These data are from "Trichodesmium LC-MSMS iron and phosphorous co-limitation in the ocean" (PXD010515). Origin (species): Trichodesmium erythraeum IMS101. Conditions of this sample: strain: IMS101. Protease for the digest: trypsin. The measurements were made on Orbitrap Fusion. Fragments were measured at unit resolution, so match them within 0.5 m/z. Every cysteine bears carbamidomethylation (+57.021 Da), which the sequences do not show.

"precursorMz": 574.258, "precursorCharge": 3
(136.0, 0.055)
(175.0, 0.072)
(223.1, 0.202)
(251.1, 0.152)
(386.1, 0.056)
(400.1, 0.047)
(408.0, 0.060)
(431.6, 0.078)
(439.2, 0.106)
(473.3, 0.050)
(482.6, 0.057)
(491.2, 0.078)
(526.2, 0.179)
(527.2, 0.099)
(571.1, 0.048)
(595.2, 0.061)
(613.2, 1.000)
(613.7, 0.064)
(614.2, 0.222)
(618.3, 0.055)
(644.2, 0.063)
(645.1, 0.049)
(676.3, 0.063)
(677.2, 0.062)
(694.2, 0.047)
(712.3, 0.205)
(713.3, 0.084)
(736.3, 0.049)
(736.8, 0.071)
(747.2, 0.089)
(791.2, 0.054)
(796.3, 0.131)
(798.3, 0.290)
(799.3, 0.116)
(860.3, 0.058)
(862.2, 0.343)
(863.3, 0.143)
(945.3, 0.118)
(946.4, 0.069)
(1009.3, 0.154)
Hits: {"AM[+15.9949]RQDEDFVSSTYR": "very strong"}
PTMs: oxidation on M2 | Calculated mass: 1719.7522 Da | Protein match: Pyruvate dehydrogenase E1 component subunit alpha (pdhA, Q10UV4) | Taxon: Trichodesmium erythraeum | Observed mass: 1719.752 Da
Matched peaks: immonium Y = 136.0, y1 = 175.0, b7^2+ = 431.6, y3 = 439.2, y4 = 526.2, y5-H2O = 595.2, y5 = 613.2, b5 = 618.3, y6 = 712.3, y6 13C = 713.3, b6 = 747.2, b7 = 862.2, b7 13C = 863.3, b8 = 1009.3